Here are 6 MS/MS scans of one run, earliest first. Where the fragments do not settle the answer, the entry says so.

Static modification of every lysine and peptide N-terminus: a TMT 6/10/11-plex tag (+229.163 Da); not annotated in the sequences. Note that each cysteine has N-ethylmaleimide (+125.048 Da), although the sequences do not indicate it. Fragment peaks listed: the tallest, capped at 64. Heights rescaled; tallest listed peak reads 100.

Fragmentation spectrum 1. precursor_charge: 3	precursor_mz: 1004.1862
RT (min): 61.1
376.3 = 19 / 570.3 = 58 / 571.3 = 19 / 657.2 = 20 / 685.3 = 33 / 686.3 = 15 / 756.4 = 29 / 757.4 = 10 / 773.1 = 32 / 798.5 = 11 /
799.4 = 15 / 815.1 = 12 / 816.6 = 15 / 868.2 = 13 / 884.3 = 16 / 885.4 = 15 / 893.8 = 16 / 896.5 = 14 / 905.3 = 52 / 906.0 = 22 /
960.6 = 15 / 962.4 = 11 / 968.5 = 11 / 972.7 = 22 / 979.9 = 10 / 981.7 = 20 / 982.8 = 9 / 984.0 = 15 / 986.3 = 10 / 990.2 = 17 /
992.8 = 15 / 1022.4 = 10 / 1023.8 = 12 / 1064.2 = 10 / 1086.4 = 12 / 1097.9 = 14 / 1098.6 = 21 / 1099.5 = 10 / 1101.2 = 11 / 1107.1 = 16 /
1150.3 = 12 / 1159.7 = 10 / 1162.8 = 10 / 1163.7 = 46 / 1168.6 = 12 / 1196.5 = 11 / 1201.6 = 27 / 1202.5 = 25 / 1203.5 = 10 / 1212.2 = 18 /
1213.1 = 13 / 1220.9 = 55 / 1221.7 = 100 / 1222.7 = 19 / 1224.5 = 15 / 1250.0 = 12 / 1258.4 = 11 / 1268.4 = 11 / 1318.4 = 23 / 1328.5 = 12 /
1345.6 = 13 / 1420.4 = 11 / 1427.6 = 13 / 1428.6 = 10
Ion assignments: y1 +K (376.3); y3 +GH (570.3); y4 +N(+0.98) (685.3); y5 +L (798.5); y7 +SH (1022.4); y9 +AM (1224.5); y15 2+ (905.3); y16 2+ +D (962.4); b5 (756.4); b9 (1201.6); b11 +GS (1345.6); b13 2+ +QA (773.1); b21 2+ (1220.9); y3 isotope (571.3); y4 isotope (686.3); b5 isotope (757.4); b9 isotope (1202.5)
Peptide candidates:
* ENALVQMADGSQAQLAMSHLN(+0.98)GHK as its M+1 isotope (less likely)

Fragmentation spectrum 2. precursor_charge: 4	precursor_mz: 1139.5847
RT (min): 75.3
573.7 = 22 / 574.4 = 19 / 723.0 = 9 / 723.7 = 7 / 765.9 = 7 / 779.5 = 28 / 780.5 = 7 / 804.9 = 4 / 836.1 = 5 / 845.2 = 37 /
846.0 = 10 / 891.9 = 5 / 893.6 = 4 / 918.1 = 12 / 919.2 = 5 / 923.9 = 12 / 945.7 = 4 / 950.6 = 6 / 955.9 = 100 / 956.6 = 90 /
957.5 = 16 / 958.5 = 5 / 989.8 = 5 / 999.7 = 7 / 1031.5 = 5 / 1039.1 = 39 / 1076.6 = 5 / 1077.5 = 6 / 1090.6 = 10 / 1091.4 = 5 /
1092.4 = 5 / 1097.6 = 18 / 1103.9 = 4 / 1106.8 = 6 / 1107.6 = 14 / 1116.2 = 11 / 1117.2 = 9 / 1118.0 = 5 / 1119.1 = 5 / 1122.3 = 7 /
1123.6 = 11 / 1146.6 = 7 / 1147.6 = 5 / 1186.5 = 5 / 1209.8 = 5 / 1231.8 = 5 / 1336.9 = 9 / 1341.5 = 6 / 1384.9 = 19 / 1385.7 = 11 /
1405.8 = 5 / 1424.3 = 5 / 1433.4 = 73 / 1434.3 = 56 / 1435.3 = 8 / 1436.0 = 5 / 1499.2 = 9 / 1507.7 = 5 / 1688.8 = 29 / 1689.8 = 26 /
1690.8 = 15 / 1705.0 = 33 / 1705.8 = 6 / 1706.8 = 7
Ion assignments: y15 (1706.8); y20 2+ (1116.2); y25 2+ (1384.9); y25 3+ (923.9); y26 2+ +P (1433.4); y26 3+ (955.9); y27 2+ +M (1499.2); y27 3+ (999.7); b6 (1146.6); b6 2+ (573.7); b9 2+ +PSN (723.0); b10 2+ +L (779.5); b11 +M (1688.8); b11 2+ (845.2); b12 2+ +P (893.6); b6 isotope (1147.6); b11 isotope (1689.8)
Peptide candidates:
* DKESLDPSNLMPPPNQTPSPDQPFTLSTSREESSIPR as its M+2 isotope (more likely than not)
* DKESLDPSNLMPPPN(+0.98)QTPSPDQPFTLSTSREESSIPR as its M+1 isotope (less likely)

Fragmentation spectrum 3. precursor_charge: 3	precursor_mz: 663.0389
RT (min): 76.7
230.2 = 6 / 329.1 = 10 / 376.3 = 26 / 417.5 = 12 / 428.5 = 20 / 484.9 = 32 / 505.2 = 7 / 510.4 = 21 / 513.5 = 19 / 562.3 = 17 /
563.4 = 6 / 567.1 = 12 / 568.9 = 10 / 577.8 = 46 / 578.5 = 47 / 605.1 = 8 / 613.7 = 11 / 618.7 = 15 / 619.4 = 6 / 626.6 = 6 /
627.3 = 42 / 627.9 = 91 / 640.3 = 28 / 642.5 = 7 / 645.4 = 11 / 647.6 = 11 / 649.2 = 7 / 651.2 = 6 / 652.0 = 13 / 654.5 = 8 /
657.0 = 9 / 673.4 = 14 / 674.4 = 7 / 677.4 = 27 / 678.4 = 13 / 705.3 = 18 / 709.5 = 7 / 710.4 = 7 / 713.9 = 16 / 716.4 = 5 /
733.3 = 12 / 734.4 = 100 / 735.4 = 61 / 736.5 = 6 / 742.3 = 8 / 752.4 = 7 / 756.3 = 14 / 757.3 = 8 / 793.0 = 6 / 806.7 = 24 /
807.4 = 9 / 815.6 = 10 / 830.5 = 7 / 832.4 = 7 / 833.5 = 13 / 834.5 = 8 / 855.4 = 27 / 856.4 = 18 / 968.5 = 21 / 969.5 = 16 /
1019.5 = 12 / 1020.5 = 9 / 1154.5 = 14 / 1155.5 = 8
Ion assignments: no ion series assigned
Peptide candidates: unknown

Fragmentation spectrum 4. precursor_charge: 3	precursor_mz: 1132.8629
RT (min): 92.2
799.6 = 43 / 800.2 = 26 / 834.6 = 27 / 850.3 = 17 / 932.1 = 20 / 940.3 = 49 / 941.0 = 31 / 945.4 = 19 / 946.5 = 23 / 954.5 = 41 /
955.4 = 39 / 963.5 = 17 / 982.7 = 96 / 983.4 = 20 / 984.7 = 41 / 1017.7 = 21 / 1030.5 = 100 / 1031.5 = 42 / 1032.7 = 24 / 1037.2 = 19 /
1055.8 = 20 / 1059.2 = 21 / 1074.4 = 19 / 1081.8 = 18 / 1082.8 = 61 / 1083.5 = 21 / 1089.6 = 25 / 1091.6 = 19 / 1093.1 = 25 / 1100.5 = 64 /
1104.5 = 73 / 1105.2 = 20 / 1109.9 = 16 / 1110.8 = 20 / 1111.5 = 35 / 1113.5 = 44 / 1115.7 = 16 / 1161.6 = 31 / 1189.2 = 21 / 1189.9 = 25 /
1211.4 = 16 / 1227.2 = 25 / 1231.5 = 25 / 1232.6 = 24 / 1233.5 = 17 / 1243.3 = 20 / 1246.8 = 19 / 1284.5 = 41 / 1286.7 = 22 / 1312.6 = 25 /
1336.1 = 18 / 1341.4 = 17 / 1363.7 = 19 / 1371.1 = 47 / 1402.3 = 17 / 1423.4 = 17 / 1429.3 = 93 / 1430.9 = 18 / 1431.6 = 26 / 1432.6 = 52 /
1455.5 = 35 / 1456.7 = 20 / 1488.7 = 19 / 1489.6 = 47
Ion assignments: y7 (945.4); y14 2+ (799.6); y18 2+ (982.7); y20 2+ +SI (1082.8); y23 2+ +GGV (1189.2); b10 (1231.5); b12 +SI (1431.6); b13 +G (1488.7); b21 2+ (1110.8); b26 2+ (1429.3)
Peptide candidates:
* GWSGNTWGGVSIGPPDPGPNGETYEDFDTR as its M+2 isotope (about even)
* GWSGNTWGGVSIGPPDPGPN(+0.98)GETYEDFDTR as its M+1 isotope (less likely)

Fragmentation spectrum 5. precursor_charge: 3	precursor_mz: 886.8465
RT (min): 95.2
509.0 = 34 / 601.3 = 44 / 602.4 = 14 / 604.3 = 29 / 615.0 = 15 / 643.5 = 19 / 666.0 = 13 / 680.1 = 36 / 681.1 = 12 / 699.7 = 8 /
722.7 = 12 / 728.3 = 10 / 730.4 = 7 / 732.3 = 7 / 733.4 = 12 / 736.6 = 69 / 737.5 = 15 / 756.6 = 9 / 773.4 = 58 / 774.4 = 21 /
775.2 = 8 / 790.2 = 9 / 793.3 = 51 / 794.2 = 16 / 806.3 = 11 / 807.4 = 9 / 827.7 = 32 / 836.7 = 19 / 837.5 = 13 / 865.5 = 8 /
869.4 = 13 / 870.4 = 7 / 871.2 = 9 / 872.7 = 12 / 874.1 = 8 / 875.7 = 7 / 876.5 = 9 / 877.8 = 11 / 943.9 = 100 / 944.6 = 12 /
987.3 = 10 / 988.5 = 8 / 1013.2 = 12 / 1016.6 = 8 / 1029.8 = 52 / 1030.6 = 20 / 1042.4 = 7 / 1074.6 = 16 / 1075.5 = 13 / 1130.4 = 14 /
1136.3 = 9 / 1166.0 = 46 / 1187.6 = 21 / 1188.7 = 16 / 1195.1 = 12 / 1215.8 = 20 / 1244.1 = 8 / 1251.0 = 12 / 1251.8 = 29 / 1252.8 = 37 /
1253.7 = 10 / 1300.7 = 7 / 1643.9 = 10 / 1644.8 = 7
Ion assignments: y5 (601.3); y7 +GD (773.4); y9 +VN(+0.98) (987.3); y10 +S (1074.6); y11 +I (1187.6); y12 +I (1300.7); y19 2+ (1130.4); y20 2+ +A (1166.0); b6 (1016.6); b6 2+ (509.0); b9 2+ +PNM (680.1); b10 2+ +I (736.6); b11 2+ +I (793.3); b12 2+ +S (836.7); b14 2+ +VN(+0.98) (943.9); b16 2+ +GD (1029.8); y5 isotope (602.4); y7 isotope (774.4); y9 isotope (988.5); y10 isotope (1075.5); y11 isotope (1188.7)
Peptide candidates:
* VAGMAKPNMIISVN(+0.98)GDLVTIR (highly likely)

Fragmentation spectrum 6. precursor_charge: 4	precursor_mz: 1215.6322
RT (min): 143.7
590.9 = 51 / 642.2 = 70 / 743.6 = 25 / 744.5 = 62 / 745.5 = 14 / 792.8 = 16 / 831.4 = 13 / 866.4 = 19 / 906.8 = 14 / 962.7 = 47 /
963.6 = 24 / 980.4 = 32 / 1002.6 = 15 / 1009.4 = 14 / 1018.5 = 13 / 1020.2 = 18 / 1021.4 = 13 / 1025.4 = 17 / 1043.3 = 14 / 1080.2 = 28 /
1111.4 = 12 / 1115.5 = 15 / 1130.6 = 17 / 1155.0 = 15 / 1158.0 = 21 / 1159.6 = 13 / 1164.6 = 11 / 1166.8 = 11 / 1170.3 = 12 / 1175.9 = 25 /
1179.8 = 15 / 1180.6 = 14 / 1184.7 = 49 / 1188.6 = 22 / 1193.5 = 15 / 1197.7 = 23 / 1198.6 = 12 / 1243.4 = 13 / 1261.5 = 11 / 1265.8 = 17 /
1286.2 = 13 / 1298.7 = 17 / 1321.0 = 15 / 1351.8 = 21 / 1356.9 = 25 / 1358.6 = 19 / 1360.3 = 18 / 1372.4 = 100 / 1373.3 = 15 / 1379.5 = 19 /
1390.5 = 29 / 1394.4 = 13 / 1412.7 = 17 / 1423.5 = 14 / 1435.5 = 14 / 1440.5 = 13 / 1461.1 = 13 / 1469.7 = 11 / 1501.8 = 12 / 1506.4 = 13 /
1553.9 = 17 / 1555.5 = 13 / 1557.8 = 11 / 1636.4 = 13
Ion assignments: y5 (744.5); y13 2+ (962.7); y14 2+ +D (1020.2); y17 2+ +ELL (1197.7); y19 2+ +SD (1298.7); y19 3+ (866.4); y21 2+ +ID (1412.7); y36 3+ (1506.4); b4 (743.6); b8 (1130.6); b9 +M (1261.5); b19 2+ (1175.9); b32 3+ (1372.4); b19-H2O 2+ (1166.8); y22 2+ or y9 (1469.7); y5 isotope (745.5)
Peptide candidates:
* LWTLSANDMEDDSVDLIDSDELLDPEDLKRPDPASLK as its M+1 isotope (highly likely)

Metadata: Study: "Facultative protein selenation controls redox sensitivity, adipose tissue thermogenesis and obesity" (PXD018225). The sample was obtained from Mus musculus. Proteolysis: trypsin. Peptides were fragmented with CID and the spectra were recorded on LTQ Orbitrap Velos. Fragment tolerance: 0.5 m/z.